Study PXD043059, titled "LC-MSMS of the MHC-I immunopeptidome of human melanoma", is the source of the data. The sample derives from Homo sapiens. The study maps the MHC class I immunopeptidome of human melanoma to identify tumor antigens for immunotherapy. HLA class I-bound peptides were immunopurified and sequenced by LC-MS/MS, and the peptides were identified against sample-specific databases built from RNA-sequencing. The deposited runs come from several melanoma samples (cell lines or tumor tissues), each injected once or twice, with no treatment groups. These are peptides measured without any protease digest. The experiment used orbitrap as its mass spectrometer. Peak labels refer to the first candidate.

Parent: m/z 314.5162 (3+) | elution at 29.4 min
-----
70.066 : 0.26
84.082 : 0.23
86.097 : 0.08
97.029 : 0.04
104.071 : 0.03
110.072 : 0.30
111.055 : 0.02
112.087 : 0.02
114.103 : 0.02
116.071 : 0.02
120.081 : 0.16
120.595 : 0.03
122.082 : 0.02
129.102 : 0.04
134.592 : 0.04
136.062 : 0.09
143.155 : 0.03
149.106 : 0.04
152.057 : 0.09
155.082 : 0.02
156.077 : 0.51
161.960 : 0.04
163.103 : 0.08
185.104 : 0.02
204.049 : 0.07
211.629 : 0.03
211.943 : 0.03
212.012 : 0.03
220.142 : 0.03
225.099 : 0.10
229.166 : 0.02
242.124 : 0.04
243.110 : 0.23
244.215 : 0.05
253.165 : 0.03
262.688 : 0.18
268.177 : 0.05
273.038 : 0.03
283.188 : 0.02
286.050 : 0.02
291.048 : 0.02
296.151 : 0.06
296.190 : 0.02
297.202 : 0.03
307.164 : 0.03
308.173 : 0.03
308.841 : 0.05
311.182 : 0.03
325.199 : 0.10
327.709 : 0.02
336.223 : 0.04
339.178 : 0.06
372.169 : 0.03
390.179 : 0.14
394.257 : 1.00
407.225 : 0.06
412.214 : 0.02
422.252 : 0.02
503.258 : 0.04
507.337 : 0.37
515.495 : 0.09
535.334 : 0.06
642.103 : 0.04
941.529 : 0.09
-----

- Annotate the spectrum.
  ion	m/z
y1 +H	156.077
y2 +S	243.110
y3 +F	390.179
y4 +L	503.258
y7++ +RGP	407.225
b4++	220.142
y2-H2O	225.099
y3-H2O	372.169
b2-NH3	268.177
b2-NH3++	134.592
b3-NH3	325.199
b3-NH3++	163.103
b4-NH3	422.252
b4-NH3++	211.629
b5-NH3	535.334
prec-NH3+++	308.841
prec	941.529
int GP	155.082
int RGP	311.182
P immonium	70.066
K-NH3 immonium	84.082
L/I immonium	86.097
H immonium	110.072
R-NH3 immonium	112.087
F immonium	120.081

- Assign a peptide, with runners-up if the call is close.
  1) KRGPLFSH (confidence 99%)

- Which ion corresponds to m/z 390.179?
  Assignment for m/z 390.179: y3, i.e. the last 3 residues (FSH), charge 1+.

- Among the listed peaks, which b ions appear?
  b4.

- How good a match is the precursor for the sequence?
  The calculated m/z equals 314.5154; accordingly, the error equals +2.6 ppm.

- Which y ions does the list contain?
  y1, y2, y3, y4 and y7.